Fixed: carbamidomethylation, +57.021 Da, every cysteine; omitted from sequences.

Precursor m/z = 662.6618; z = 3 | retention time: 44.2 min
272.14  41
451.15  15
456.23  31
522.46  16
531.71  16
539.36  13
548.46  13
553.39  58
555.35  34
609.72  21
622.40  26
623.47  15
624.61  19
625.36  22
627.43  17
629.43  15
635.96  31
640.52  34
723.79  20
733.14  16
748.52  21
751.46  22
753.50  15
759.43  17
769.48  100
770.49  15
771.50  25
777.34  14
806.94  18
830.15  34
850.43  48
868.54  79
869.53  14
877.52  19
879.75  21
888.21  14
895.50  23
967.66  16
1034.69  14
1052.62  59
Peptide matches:
1. (+27.99)-SPNHGTVELQGSQTALYR, unlikely, 35%
Measured neutral mass: 1984.964 Da
Labelled peaks:
451.15,y3
522.46,y4
751.46,y6
895.50,y8
622.40,b6
850.43,b8
733.14,b14++
877.52,y8-H2O
759.43,b15-H2O++
624.61,y17+++ or y11-H2O++

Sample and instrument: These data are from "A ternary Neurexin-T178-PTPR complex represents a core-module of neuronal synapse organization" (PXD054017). Species listed for the study: Mus musculus and Rattus norvegicus. Recorded for this sample: material: brain membrane fraction; treatment: affinity purification with anti-RTN4R; method: Orbitrap Elite, CID top10. Protein digestion was performed with trypsin. Expect fragment mass errors of up to 0.5 m/z.